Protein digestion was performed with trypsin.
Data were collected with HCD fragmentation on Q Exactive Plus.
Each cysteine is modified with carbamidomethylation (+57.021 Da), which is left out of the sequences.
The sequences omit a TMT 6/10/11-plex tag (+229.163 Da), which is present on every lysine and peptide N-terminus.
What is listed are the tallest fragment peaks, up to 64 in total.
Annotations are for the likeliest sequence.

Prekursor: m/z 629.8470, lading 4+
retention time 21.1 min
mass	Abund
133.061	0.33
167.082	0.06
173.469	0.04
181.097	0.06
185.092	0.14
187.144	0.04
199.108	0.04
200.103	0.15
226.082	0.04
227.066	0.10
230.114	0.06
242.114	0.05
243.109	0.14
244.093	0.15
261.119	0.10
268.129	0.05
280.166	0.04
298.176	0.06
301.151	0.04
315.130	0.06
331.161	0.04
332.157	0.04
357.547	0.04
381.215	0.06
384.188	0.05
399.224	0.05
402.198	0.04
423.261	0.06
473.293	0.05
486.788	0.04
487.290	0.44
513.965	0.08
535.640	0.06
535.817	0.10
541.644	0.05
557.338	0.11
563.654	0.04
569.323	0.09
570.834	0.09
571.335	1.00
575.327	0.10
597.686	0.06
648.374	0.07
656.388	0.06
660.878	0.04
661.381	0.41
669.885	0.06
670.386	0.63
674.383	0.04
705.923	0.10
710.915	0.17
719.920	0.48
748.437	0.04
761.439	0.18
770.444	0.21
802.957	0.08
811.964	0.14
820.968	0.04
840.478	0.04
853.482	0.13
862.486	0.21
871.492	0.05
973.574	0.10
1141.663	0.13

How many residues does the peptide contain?
The peptide is 20 residues long.

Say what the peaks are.
133.061	y1
261.119	y2
332.157	y3
423.261	b3++
973.574	b4
487.290	b4++
535.817	b5++
1141.663	b6
571.335	b6++
670.386	b8++
719.920	b9++
770.444	b10++
820.968	b11++
871.492	b12++
243.109	y2-H2O
244.093	y2-NH3
315.130	y3-NH3
661.381	b8-H2O++
710.915	b9-H2O++
761.439	b10-H2O++
811.964	b11-H2O++
862.486	b12-H2O++
181.097	int(PT-H2O)
199.108	int(PT)
200.103	int(AQ)
230.114	int(TGA)
280.166	int(PTV-H2O)
298.176	int(PTV)
301.151	int(TGAA)
331.161	int(TTGA)
399.224	int(PTVT)

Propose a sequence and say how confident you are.
KEEQPAPTVTTTITTGAAQN
Assignment confidence: 99%

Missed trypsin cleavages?
Missed cleavages: 1; C-terminal to K1.

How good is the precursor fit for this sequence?
Theoretical m/z 629.8457; mass error +2.1 ppm.

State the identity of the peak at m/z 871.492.
The ion observed at m/z 871.492 is b12++. It represents the first 12 residues (KEEQPAPTVTTT), charge 2+.

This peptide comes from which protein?
Uncharacterized protein (CTHT_0021640, G0S3L0, Chaetomium thermophilum), residues 149 to 168.